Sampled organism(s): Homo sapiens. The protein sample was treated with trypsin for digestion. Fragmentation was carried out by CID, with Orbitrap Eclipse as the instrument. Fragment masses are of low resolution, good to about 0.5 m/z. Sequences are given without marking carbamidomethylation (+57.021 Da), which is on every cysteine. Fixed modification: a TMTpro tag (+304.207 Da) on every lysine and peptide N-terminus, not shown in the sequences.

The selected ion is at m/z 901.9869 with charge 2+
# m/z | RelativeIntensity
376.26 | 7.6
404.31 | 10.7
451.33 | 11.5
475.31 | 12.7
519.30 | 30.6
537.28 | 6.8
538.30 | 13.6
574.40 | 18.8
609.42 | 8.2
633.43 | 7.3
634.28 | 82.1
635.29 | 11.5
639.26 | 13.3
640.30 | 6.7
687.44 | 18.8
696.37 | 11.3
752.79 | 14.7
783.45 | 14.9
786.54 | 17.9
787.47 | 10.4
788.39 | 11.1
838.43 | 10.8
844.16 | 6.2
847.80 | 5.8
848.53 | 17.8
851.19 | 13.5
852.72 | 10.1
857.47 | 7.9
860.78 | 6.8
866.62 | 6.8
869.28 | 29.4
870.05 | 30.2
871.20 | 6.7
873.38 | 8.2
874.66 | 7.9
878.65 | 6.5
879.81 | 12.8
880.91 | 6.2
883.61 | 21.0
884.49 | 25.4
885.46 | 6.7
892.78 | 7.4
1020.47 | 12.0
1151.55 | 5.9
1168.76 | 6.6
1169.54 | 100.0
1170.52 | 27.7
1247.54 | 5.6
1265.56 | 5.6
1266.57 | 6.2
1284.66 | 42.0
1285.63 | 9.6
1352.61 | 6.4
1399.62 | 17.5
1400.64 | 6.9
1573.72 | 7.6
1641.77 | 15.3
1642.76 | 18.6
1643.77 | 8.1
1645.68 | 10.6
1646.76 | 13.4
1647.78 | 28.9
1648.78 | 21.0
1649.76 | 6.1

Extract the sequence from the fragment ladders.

The precursor, m/z 901.9869 with charge state 2+, has neutral mass 1801.959 Da.

y ladder from the C-terminus, baseline water + proton = 19.018:
y1 451.33: +432.31 = K(+304.21)
y2 538.30: +86.97 = S
y3 609.42: +71.12 = A
y4 696.37: +86.95 = S
y5 783.45: +87.08 = S
y 1169.54: +386.09 = unidentified residues
y 1284.66: +115.12 = D
y 1399.62: +114.96 = D
Gap between the last y ion and the whole peptide (MH+): 403.35 = V with the terminal +304.21

b series read N-terminus first; origin at a proton (1.007):
b1 404.31: +403.30 = V with the terminal +304.21
b2 519.30: +114.99 = D
b3 634.28: +114.98 = D
b 1020.47: +386.19 = unidentified residues
b 1265.56: +245.09 = maybe M + N; order not shown
b 1352.61: +87.05 = S
Step from the last b ion to MH+ less water: 432.35 = K(+304.21)

Partial sequence: VDD[386.19 Da]SSASK.

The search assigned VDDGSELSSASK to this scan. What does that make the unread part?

Gap 386.19 -> GSEL (386.180)
Total: 1801.955 Da calculated, 1801.959 Da from the precursor.

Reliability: 0.99
Marked peaks:
* 376.26 = a1
* 404.31 = b1
* 451.33 = y1
* 519.30 = b2
* 538.30 = y2
* 609.42 = y3
* 634.28 = b3
* 635.29 = b3 13C
* 696.37 = y4
* 783.45 = y5
* 1020.47 = b7
* 1151.55 = y9-H2O
* 1169.54 = y9
* 1170.52 = y9 13C
* 1247.54 = b10-H2O
* 1265.56 = b10
* 1266.57 = y10-H2O
* 1284.66 = y10
* 1285.63 = y10 13C
* 1352.61 = b11
* 1399.62 = y11
* 1400.64 = y11 13C